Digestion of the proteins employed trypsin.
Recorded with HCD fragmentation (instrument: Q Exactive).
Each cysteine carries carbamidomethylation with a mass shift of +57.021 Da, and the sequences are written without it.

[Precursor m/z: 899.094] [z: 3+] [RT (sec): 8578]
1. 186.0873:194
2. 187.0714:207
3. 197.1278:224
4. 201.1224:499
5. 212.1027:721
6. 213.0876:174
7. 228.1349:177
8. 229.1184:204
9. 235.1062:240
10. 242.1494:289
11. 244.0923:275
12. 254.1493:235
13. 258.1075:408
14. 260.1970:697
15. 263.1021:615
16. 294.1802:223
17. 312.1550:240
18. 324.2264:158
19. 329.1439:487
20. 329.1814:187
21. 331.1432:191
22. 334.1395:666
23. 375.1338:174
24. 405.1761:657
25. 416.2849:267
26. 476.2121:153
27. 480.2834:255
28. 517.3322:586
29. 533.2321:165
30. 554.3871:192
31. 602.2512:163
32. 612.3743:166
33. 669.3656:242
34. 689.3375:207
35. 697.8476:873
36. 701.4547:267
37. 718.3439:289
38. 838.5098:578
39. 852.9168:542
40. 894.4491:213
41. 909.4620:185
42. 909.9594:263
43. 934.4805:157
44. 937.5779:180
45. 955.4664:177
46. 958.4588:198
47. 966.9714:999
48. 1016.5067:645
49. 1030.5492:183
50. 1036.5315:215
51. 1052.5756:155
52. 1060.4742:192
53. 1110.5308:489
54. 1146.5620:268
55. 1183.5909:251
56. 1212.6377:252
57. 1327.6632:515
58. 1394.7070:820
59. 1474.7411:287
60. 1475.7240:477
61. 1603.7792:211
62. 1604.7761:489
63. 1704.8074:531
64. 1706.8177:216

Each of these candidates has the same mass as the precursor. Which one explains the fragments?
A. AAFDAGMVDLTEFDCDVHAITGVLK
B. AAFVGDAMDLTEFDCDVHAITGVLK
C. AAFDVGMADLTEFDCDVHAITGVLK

A. In terms of matched b and y ions, the counts are 19 for A, 14 for B and 15 for C.

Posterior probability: 99%
Marked peaks: 260.20 y2+ | 416.28 y4+ | 517.33 y5+ | 701.45 y7+ | 838.51 y8+ | 937.58 y9+ | 1212.64 y11+ | 1327.66 y12+ | 1474.74 y13+ | 1603.78 y14+ | 1704.81 y15+ | 852.92 y15++ | 909.46 y16++ | 966.97 y17++ | 1016.51 y18++ | 1110.53 y20++ | 405.18 b4+ | 476.21 b5+ | 533.23 b6+ | 958.46 y17-NH3++ | 244.09 int(DAG) | 334.14 int(AFD) | 375.13 int(CDV) | 909.96 y16++ M+1